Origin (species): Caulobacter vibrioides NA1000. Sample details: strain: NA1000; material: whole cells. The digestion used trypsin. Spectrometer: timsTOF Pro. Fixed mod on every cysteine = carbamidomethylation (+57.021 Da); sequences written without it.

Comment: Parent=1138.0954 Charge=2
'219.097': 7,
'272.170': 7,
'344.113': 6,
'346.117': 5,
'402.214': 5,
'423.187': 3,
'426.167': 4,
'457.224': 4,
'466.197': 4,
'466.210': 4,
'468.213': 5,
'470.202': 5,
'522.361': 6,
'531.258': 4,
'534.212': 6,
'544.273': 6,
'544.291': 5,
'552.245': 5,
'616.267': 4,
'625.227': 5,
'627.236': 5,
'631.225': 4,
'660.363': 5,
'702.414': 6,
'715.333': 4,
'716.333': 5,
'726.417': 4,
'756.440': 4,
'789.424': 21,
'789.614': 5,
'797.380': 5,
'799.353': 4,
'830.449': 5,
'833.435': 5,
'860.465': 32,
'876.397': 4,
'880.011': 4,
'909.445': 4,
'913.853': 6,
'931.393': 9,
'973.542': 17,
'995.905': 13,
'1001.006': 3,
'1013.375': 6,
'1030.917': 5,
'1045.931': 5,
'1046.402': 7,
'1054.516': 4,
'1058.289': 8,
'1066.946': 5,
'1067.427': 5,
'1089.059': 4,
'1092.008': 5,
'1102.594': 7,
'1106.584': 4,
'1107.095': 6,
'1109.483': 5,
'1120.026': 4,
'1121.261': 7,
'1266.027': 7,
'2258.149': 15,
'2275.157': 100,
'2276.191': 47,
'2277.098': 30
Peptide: VVDNGTFVNNLEIAPILGM[Oxidation]SR
Estimated confidence: probable
Formula: C99H163N27O32S
Calculated monoisotopic mass: 2274.1678 Da
Share of listed intensity explained: 17%
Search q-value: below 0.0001
Annotation: 860.47 y8+ | 789.42 y7+ | 973.54 y9+ | 1102.59 y10+ | 468.21 b5-NH3+ | 716.33 b7-NH3+ | 466.21 y4+ | 715.33 b7-H2O+